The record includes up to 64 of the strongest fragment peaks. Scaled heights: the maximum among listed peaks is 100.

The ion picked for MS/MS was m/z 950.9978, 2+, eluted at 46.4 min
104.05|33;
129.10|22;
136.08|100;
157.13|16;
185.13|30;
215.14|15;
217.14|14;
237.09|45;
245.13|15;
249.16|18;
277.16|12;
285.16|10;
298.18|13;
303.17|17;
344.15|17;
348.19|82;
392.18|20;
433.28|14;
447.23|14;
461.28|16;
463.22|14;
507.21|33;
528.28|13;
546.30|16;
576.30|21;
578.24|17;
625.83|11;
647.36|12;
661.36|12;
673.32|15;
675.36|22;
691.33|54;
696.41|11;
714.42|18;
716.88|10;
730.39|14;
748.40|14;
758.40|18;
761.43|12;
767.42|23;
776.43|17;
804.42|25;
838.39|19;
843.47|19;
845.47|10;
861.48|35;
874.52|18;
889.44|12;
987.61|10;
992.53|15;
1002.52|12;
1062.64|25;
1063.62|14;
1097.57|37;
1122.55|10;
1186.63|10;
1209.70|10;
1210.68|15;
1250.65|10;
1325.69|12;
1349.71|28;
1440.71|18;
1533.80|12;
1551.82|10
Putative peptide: LAYLDDIFGNKVTTLMS
Estimated probability: 99%
Calculated monoisotopic mass: 1899.9652 Da
Error: +8.3 ppm
Matched intensity: 62%
Bond coverage: 11 of 16
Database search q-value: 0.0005
Species: Methanococcus maripaludis
Cleavage: one end was not made by the enzyme
Ion assignments: 104.05: M immonium | 136.08: Y immonium | 157.13: a2 | 185.13: b2 | 215.14: int TL | 217.14: int LM-CO | 237.09: y2 | 245.13: int LM | 249.16: int YL-CO | 277.16: int YL | 344.15: int LDD | 348.19: b3 | 392.18: int YLD | 433.28: a4 | 461.28: b4 | 463.22: int AYLD | 507.21: int YLDD | 576.30: b5 | 625.83: b11^2 | 673.32: b6-H2O | 675.36: b12^2 | 691.33: b6 | 716.88: b13-H2O^2 | 761.43: y7-H2O | 804.42: b7 | 1097.57: y10 | 1122.55: b10 | 1250.65: b11 | 1325.69: y12 | 1349.71: b12 | 1440.71: y13 | 1533.80: b14-H2O | 1551.82: b14

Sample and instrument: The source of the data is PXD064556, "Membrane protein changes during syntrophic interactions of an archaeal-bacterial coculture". Species in the dataset: Nitratidesulfovibrio vulgaris str. Hildenborough and Methanococcus maripaludis S2. Recorded for this sample: treatment: monoculture; material: whole cells; medium: CCMA medium, anaerobic, 37 °C; time: stationary phase. Digestion protease: trypsin. Setup: Orbitrap Exploris 480, HCD.